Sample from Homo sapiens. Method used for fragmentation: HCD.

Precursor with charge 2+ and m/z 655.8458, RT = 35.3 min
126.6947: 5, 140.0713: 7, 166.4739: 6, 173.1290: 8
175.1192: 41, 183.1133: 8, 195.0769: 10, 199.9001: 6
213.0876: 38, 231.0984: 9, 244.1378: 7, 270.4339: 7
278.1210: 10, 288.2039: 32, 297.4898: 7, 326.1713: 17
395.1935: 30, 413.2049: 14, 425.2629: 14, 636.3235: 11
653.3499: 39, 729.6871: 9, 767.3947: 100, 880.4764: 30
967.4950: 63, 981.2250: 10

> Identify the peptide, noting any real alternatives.
#1 ETLSLNNNHLR (99%)

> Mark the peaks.
767.3947 → y6
175.1192 → y1
653.3499 → y5
213.0876 → b2-H2O
288.2039 → y2
880.4764 → y7
326.1713 → b3-H2O
413.2049 → b4-H2O
425.2629 → y3
636.3235 → y5-NH3
231.0984 → b2

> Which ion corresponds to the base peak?
The annotation at m/z 767.3947 is y6, which stands for the last 6 residues (NNNHLR), charge 1+.